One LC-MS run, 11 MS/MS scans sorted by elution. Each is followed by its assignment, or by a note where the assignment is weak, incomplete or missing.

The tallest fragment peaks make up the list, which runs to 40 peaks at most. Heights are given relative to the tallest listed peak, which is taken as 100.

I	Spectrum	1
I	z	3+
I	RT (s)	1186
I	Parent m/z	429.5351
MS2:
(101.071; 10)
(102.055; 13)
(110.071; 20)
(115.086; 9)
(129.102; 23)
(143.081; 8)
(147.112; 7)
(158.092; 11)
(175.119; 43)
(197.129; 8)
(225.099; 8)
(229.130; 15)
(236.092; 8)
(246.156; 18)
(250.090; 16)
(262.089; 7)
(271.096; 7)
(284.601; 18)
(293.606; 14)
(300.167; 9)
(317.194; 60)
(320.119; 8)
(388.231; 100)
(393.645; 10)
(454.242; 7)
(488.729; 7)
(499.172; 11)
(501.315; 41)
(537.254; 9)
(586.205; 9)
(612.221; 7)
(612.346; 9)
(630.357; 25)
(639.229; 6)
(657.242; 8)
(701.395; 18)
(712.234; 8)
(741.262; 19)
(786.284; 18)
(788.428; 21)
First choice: (cam)-C(cam)GSHSAELAAAR (prob. 70%); C(cam)GSH(cam)SAELAAAR (prob. 5%)
The site of the modification is ambiguous.
Peak labels, taking the likeliest candidate:
mz,ion
175.119,y1
246.156,y2
317.194,y3
388.231,y4
501.315,y5
630.357,y6
701.395,y7
788.428,y8
499.172,b4
250.090,b4²⁺
586.205,b5
293.606,b5²⁺
657.242,b6
786.284,b7
393.645,b7²⁺
158.092,y1-NH3
229.130,y2-NH3
300.167,y3-NH3
612.346,y6-H2O
454.242,y9-H2O²⁺
284.601,b5-H2O²⁺
639.229,b6-H2O
320.119,b6-H2O²⁺
115.086,internal AA-CO
143.081,internal AA
225.099,internal SH
102.055,E immonium
110.071,H immonium

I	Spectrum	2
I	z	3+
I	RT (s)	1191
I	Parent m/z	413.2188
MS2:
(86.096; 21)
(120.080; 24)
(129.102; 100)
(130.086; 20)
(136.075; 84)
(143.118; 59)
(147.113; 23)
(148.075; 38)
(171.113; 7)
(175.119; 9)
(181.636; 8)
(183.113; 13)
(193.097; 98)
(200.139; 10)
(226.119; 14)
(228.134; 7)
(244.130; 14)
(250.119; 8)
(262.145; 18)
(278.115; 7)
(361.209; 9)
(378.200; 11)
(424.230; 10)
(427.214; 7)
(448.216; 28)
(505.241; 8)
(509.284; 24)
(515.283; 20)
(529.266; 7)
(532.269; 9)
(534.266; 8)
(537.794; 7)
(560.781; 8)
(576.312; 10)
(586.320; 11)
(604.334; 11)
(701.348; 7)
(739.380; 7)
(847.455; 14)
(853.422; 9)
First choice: not identified

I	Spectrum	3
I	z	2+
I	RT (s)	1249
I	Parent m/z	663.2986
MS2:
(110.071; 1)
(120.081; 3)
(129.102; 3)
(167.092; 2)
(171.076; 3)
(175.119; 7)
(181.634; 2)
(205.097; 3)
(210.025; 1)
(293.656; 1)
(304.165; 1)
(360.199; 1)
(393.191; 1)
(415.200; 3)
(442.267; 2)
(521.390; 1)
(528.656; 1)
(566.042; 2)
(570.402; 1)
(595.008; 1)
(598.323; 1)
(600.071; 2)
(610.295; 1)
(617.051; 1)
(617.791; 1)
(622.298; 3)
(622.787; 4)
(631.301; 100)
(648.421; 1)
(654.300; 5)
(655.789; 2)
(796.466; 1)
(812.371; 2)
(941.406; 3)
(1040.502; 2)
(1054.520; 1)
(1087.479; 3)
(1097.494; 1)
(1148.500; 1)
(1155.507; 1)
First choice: none found

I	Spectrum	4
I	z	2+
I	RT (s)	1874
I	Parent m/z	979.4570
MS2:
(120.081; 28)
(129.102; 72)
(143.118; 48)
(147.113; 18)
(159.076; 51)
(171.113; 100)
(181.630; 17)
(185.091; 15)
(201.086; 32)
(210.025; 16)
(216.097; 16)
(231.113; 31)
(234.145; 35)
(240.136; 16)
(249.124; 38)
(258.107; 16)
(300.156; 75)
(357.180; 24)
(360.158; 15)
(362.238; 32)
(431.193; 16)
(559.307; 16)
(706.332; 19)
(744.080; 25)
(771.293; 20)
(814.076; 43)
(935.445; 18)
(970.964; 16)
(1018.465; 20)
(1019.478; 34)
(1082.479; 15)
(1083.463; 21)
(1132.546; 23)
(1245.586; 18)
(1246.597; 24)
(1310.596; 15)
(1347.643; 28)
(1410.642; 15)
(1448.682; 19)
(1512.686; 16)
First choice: VAEFTTNLM(ox)EE(cam)EEKSK (prob. 20%); VAEFTTNLM(ox)EEE(cam)EKSK (prob. 20%); VAEFTTNLM(ox)EEEE(cam)KSK (prob. 20%); VAEFTTNLM(ox)E(cam)EEEKSK (prob. 20%)
The site of the modification is ambiguous.
Peak labels, taking the likeliest candidate:
mz,ion
147.113,y1
234.145,y2
362.238,y3
1082.479,y8
1410.642,y11
171.113,b2
300.156,b3
129.102,y1-H2O
1018.465,y8-CH4SO
143.118,a2
120.081,F immonium

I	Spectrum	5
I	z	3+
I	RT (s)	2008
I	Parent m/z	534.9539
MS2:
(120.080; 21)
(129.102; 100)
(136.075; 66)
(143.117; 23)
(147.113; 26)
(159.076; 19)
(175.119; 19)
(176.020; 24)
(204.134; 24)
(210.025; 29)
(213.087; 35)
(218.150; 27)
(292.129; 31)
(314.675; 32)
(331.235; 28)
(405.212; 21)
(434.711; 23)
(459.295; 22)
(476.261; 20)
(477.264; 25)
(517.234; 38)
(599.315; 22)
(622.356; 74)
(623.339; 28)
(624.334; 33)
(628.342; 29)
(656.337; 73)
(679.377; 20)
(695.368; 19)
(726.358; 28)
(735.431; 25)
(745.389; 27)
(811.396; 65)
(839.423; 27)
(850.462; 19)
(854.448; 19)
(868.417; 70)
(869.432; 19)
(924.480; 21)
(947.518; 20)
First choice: LAREE(cam)PDIYQIAK (prob. 30%); LARE(cam)EPDIYQIAK (prob. 30%); (cam)-LAREEPDIYQIAK (prob. 15%)
The site of the modification is ambiguous.
Peak labels, taking the likeliest candidate:
mz,ion
147.113,y1
218.150,y2
331.235,y3
459.295,y4
622.356,y5
735.431,y6
850.462,y7
947.518,y8
745.389,y12²⁺
656.337,b5
868.417,b7
434.711,b7²⁺
129.102,y1-H2O
628.342,a5
405.212,internal IYQ
136.075,Y immonium

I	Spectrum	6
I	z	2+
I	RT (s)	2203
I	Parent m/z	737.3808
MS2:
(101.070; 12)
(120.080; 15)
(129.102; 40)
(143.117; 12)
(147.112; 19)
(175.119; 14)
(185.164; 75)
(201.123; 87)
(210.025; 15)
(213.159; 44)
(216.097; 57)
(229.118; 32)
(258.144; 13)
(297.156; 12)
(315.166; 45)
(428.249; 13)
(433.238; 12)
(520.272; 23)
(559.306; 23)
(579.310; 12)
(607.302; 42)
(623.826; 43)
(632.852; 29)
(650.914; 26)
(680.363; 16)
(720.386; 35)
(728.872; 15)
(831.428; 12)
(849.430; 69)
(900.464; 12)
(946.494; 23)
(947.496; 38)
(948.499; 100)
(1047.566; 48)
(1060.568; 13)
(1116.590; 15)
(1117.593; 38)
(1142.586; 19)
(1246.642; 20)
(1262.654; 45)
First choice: DLEGLSQRLEE(cam)K (prob. 25%); DLEGLSQRLE(cam)EK (prob. 15%)
The site of the modification is ambiguous.
Peak labels, taking the likeliest candidate:
mz,ion
147.112,y1
946.494,y7
1116.590,y9
229.118,b2
129.102,y1-H2O
315.166,y2-H2O
201.123,a2
728.872,prec-NH3²⁺
101.070,Q immonium

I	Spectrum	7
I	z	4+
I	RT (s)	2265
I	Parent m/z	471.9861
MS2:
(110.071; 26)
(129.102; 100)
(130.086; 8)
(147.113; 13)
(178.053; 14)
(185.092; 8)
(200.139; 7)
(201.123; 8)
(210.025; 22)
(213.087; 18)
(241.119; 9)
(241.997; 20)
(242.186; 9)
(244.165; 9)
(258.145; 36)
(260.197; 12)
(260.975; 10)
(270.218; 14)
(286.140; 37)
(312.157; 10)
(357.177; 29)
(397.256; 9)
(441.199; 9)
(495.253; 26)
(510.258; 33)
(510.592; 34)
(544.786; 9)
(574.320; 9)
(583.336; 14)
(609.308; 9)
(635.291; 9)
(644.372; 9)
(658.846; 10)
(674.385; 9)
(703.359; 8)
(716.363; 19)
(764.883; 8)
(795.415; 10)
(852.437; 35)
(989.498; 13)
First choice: VE(cam)APDVEVHGPDWHLK (prob. 35%); (cam)-VEAPDVEVHGPDWHLK (prob. 35%)
The site of the modification is ambiguous.
Peak labels, taking the likeliest candidate:
mz,ion
147.113,y1
260.197,y2
397.256,y3
583.336,y4
795.415,y6
852.437,y7
989.498,y8
495.253,y8²⁺
544.786,y9²⁺
609.308,y10²⁺
658.846,y11²⁺
764.883,y13²⁺
510.258,y13³⁺
286.140,b2
357.177,b3
129.102,y1-H2O
130.086,y1-NH3
242.186,y2-H2O
258.145,a2
185.092,internal PD-CO
213.087,internal PD
312.157,internal PDV
441.199,internal PDVE
110.071,H immonium
510.592,y13³⁺ M+1

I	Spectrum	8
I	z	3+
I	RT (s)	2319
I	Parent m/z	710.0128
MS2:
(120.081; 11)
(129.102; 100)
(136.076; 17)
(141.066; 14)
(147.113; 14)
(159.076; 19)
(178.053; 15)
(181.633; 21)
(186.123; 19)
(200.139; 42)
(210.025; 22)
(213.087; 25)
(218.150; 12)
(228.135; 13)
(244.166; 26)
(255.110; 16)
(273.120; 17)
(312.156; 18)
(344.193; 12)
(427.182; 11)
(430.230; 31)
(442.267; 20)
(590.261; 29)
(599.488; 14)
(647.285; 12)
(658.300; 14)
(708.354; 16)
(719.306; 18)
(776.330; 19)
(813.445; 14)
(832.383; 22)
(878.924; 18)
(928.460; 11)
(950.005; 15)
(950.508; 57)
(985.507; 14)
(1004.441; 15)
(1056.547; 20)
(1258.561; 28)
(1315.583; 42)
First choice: not identified

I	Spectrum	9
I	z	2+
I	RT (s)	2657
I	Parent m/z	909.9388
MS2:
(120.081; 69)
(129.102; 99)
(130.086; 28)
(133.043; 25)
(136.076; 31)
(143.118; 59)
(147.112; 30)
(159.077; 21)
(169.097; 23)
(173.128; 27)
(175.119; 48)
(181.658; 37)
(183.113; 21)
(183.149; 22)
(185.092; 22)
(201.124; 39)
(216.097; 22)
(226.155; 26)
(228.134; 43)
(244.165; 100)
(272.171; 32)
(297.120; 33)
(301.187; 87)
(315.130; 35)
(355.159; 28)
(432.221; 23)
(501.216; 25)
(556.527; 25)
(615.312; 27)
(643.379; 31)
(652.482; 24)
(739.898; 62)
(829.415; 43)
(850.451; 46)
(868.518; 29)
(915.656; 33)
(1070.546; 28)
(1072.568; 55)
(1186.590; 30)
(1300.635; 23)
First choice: SGC(cam)TINNPAEFIVD(cam)PK (prob. 25%); SGC(cam)TINNPAE(cam)FIVDPK (prob. 15%)
The site of the modification is ambiguous.
Peak labels, taking the likeliest candidate:
mz,ion
147.112,y1
244.165,y2
1072.568,y9
1186.590,y10
1300.635,y11
129.102,y1-H2O
130.086,y1-NH3
226.155,y2-H2O
501.216,b5-H2O
120.081,F immonium
133.043,C(cam) immonium

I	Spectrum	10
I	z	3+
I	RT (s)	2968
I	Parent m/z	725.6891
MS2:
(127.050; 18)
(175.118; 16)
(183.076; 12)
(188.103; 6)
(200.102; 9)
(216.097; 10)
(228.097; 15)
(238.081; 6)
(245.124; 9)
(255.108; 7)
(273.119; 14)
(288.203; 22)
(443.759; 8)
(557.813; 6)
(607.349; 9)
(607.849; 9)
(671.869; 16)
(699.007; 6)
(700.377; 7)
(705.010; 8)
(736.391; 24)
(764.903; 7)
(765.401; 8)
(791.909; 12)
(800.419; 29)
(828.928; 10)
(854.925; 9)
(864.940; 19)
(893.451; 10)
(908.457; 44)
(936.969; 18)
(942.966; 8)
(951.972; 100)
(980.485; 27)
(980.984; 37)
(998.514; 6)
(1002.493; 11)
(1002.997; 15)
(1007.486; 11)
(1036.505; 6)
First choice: (cam)-NTSSEQEEVVEALREEIR (prob. 75%)
Peak labels:
mz,ion
175.118,y1
288.203,y2
443.759,y7²⁺
557.813,y9²⁺
607.349,y10²⁺
671.869,y11²⁺
736.391,y12²⁺
800.419,y13²⁺
864.940,y14²⁺
908.457,y15²⁺
951.972,y16²⁺
1002.493,y17²⁺
273.119,b2
791.909,y13-NH3²⁺
942.966,y16-H2O²⁺
255.108,b2-H2O
245.124,a2
607.849,y10²⁺ M+1
1002.997,y17²⁺ M+1

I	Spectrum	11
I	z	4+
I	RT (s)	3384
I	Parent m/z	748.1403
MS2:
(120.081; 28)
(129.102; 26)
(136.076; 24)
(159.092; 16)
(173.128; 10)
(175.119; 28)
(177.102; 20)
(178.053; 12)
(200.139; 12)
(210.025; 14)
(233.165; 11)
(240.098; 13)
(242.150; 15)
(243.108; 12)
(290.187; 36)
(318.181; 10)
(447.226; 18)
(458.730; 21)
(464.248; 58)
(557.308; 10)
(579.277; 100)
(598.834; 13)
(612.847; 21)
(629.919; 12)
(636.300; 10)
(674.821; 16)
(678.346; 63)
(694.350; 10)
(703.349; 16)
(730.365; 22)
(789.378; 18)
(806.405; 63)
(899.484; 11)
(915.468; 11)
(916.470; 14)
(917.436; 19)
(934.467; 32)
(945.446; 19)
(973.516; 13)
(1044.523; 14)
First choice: (cam)-FLEQQNQVLQTKWELLQQVDTSTR (prob. 70%)
Peak labels:
mz,ion
175.119,y1
464.248,y4
579.277,y5
678.346,y6
806.405,y7
934.467,y8
973.516,y16²⁺
318.181,b2
447.226,b3
703.349,b5
945.446,b7
1044.523,b8
915.468,b14²⁺
789.378,y7-NH3
917.436,y8-NH3
458.730,y8-H2O²⁺
177.102,a1
290.187,a2
242.150,internal LQ
243.108,internal QN
557.308,internal KWEL
120.081,F immonium
159.092,W immonium

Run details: Sample organism: Mus musculus. Experimental condition: material: keratinocytes; genotype: Cre-inducible TurboID-MAP3K1 transgenic. Protease for the digest: trypsin. MS2 spectra: HCD, acquired on Orbitrap Eclipse.